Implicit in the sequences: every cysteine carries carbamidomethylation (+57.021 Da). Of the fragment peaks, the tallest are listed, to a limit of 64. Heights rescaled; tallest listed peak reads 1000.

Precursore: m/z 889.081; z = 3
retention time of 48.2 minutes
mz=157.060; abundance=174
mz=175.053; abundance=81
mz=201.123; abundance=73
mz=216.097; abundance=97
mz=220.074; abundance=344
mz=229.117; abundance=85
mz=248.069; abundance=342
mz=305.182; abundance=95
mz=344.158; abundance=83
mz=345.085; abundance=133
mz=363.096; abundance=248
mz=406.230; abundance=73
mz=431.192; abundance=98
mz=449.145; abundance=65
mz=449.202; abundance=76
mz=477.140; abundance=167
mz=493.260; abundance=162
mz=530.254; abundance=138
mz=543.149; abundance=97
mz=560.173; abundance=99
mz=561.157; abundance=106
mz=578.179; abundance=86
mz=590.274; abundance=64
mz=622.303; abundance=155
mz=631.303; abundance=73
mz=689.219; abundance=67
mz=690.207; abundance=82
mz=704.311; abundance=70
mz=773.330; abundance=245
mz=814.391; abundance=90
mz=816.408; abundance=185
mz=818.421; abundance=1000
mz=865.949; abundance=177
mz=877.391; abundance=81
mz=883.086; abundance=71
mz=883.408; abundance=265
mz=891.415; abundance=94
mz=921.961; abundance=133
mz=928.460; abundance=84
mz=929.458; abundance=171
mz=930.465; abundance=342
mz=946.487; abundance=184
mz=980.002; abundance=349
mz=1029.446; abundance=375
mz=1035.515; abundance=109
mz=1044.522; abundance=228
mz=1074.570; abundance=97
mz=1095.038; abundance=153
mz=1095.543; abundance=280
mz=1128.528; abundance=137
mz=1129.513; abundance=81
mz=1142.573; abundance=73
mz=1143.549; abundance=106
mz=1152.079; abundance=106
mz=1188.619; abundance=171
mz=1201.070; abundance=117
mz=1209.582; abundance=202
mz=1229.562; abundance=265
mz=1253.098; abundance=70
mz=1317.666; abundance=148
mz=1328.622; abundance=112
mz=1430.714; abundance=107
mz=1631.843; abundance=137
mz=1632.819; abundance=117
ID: CSDNTEVEVSNLENKQPVESTSAK, 99%
Mods: only the fixed ones; Elemental formula: C107H177N31O46S; Explained intensity: 73%; Backbone bonds with an ion: 18 of 23; Taxon: Homo sapiens; Neutral mass: 2664.221 Da
What each peak is:
- 305.182: y(3)
- 406.230: y(4)
- 493.260: y(5)
- 622.303: y(6)
- 818.421: y(8)
- 946.487: y(9)
- 1074.570: y(10)
- 1188.619: y(11)
- 1317.666: y(12)
- 1631.843: y(15)
- 816.408: y(15)^2
- 865.949: y(16)^2
- 930.465: y(17)^2
- 980.002: y(18)^2
- 1044.522: y(19)^2
- 1095.038: y(20)^2
- 1152.079: y(21)^2
- 1209.582: y(22)^2
- 1253.098: y(23)^2
- 248.069: b(2)
- 363.096: b(3)
- 477.140: b(4)
- 578.179: b(5)
- 201.123: y(2)-NH3
- 928.460: y(9)-H2O
- 929.458: y(9)-NH3
- 921.961: y(17)-NH3^2
- 1035.515: y(19)-H2O^2
- 1143.549: y(21)-NH3^2
- 1201.070: y(22)-NH3^2
- 345.085: b(3)-H2O
- 560.173: b(5)-H2O
- 561.157: b(5)-NH3
- 689.219: b(6)-H2O
- 690.207: b(6)-NH3
- 220.074: a(2)
- 449.145: a(4)
- 883.086: p-H2O^3
- 883.408: p-NH3^3
- 216.097: internal-NT
- 229.117: internal-EV
- 1095.543: y(20)^2 iso1

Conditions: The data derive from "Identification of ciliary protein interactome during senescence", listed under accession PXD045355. The analysed material came from Homo sapiens. The sample: strain: RPTEC/TERT1; material: renal proximal tubular epithelial cells; genotype: APEX2 only; extract: streptavidin enrichment of biotinylated proteins. Protease used: trypsin. Run on Q Exactive.